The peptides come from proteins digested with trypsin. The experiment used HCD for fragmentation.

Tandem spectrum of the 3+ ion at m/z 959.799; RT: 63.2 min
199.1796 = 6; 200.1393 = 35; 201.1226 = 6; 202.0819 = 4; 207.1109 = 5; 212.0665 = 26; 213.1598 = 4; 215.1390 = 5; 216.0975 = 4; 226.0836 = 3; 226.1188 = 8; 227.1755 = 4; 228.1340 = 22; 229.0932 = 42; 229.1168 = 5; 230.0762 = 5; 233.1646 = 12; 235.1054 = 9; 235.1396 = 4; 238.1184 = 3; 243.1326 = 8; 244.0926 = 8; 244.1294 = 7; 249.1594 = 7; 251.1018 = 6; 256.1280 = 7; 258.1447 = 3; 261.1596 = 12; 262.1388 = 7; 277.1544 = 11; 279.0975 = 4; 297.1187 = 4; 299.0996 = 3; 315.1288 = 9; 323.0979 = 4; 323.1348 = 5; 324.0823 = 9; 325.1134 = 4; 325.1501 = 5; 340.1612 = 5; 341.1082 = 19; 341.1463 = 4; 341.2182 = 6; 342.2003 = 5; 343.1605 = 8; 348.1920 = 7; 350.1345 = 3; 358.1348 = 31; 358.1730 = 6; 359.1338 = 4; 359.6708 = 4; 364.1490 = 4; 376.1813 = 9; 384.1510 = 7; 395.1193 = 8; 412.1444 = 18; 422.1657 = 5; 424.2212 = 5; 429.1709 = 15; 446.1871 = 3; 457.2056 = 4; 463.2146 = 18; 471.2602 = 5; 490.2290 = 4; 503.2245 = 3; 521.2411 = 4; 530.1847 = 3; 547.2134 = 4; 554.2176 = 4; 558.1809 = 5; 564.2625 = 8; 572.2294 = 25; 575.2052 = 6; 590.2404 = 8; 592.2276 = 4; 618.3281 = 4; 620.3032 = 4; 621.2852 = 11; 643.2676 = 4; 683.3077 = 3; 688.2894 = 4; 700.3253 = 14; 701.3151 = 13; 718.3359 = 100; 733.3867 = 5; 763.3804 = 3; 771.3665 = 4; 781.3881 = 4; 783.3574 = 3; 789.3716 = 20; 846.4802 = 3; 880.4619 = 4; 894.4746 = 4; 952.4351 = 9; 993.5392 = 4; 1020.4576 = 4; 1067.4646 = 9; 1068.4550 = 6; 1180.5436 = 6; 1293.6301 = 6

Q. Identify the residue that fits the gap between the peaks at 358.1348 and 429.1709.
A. It works out to 71.0361, which fits alanine (A) (residue mass 71.0371).

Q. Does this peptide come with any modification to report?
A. No, none to report.

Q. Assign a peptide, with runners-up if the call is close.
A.
  NNEAYLFINDKYVLLDYAPGTSNDK	99%

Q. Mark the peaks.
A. [(199.1796, "int. LL-CO"), (200.1393, "int. IN-CO"), (201.1226, "int. LD-CO"), (202.0819, "int. SN"), (207.1109, "int. AY-CO"), (212.0665, "b2-NH3"), (213.1598, "int. VL"), (216.0975, "int. NE-CO"), (226.0836, "int. NE-H2O"), (226.1188, "int. APG"), (227.1755, "int. LL"), (228.1340, "int. IN"), (229.0932, "b2"), (229.1168, "int. LD"), (230.0762, "int. ND"), (233.1646, "int. LF-CO"), (235.1054, "int. AY"), (238.1184, "int. PGT-H2O"), (244.0926, "int. NE"), (244.1294, "y2-H2O"), (249.1594, "int. YL-CO"), (251.1018, "int. DY-CO"), (256.1280, "int. PGT"), (261.1596, "int. LF"), (262.1388, "y2"), (277.1544, "int. YL"), (279.0975, "int. DY"), (297.1187, "int. NEA-H2O"), (315.1288, "int. NEA"), (341.1082, "b3-NH3"), (342.2003, "int. LLD"), (343.1605, "int. IND"), (348.1920, "int. AYL"), (350.1345, "int. DYA"), (358.1348, "b3"), (358.1730, "y3-H2O"), (359.6708, "y7++"), (364.1490, "int. EAY"), (376.1813, "y3"), (412.1444, "b4-NH3"), (424.2212, "int. YLF"), (429.1709, "b4"), (446.1871, "y4-NH3"), (457.2056, "int. PGTSN"), (463.2146, "y4"), (490.2290, "int. FIND"), (564.2625, "y5"), (572.2294, "int. PGTSND"), (575.2052, "b5-NH3"), (621.2852, "y6"), (688.2894, "b6-NH3"), (700.3253, "y7-H2O"), (701.3151, "y7-NH3"), (718.3359, "y7"), (771.3665, "y8-H2O"), (789.3716, "y8"), (952.4351, "y9"), (1067.4646, "y10"), (1180.5436, "y11"), (1293.6301, "y12")]